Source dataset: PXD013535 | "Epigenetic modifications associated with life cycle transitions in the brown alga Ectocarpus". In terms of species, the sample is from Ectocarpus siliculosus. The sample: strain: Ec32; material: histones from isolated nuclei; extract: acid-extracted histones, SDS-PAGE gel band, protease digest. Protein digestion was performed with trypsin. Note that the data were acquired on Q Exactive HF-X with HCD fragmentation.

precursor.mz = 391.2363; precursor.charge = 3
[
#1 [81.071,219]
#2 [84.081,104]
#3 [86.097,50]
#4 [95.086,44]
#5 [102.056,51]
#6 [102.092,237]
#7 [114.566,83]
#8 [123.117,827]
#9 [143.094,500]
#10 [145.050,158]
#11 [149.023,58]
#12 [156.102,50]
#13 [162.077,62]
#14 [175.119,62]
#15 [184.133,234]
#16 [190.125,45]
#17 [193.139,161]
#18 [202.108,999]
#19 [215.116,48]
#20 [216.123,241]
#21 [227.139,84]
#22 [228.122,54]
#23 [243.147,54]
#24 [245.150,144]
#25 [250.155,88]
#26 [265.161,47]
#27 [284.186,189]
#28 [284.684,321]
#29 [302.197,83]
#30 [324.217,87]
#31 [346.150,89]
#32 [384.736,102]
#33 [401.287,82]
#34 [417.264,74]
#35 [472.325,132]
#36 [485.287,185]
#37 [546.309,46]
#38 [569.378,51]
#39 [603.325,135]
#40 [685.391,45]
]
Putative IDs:
- RLFEGPALLR: 90%
Mods: none; Precursor mass error: -0.2 ppm; Intensity explained: 11%; Species: Ectocarpus siliculosus; Measured neutral mass: 1170.687 Da; Order not shown by the fragments: R1-F3
Ion assignments: 175.119 (y1 +R), 401.287 (y3 +LL), 472.325 (y4 +A), 569.378 (y5 +P), 417.264 (b3 +RLF), 546.309 (b4 +E), 603.325 (b5 +G), 86.097 (immonium L/I), 102.056 (immonium E)